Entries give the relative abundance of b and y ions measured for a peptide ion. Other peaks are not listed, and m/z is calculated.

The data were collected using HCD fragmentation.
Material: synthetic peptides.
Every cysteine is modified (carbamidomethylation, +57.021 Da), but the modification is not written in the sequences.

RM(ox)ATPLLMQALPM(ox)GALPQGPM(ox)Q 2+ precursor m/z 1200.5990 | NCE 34
147.076	7	y1
294.112	9	y2
391.165	29	y3
448.186	42	y4
476.229	6	b4
673.297	100	y6
786.381	8	y7
799.449	3	b7
930.490	3	b8
1129.586	4	b10
1158.528	11	y11
1242.670	30	b11
1727.901	10	b16

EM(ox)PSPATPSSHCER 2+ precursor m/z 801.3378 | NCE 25
277.085	18	b2
461.170	7	b4
571.256	24	y10^2
663.299	100	y12^2
730.308	3	b7
736.816	2	y13^2
872.368	32	y7
973.416	9	y8
1141.505	36	y10
1325.590	28	y12

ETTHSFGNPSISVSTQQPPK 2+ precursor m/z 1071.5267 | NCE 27
341.218	100	y3
469.204	28	b4
556.236	20	b5
703.305	15	b6
785.415	20	y7
874.369	61	b8
905.958	24	y17^2
971.516	33	y9
1268.684	64	y12
1439.749	40	y14
1673.849	25	y16
1801.835	59	b17

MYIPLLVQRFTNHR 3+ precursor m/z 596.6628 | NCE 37
175.119	31	y1
295.111	35	b2
312.178	3	y2
408.195	6	b3
527.268	4	y4
529.286	9	y8^2
585.828	16	y9^2
642.370	12	y10^2
690.897	100	y11^2
747.439	25	y12^2
807.435	3	b13^2
828.970	10	y13^2

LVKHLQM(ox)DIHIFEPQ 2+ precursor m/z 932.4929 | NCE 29
147.076	14	y1
213.160	1	b2
244.129	100	y2
373.172	3	y3
478.314	2	b4
520.240	3	y4
547.805	1	b9^2
591.398	7	b5
616.334	35	b10^2
633.324	1	y5
672.876	22	b11^2
719.456	4	b6
746.411	19	b12^2
762.369	4	y12^2
770.383	5	y6
810.932	45	b13^2
826.417	4	y13^2
859.458	2	b14^2
883.467	3	y7
981.519	7	b8
1094.603	10	b9
1231.662	9	b10
1273.588	2	y10
1344.746	11	b11
1386.672	4	y11
1491.814	7	b12
1523.731	3	y12
1620.857	22	b13

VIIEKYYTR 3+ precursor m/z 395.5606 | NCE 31
175.119	15	y1
213.160	13	b2
276.167	12	y2
301.650	1	y4^2
326.244	1	b3
365.698	28	y5^2
430.219	11	y6^2
439.230	41	y3
486.761	27	y7^2
543.303	9	y8^2
602.293	100	y4
730.388	74	y5
859.431	65	y6
972.515	6	y7

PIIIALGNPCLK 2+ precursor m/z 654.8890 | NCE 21
147.113	67	y1
211.144	64	b2
260.197	15	y2
324.228	72	b3
437.312	35	b4
508.349	49	b5
517.280	35	y4
621.433	46	b6
631.323	27	y5
688.345	100	y6
801.429	72	y7
872.466	76	y8
985.550	55	y9
1098.634	38	y10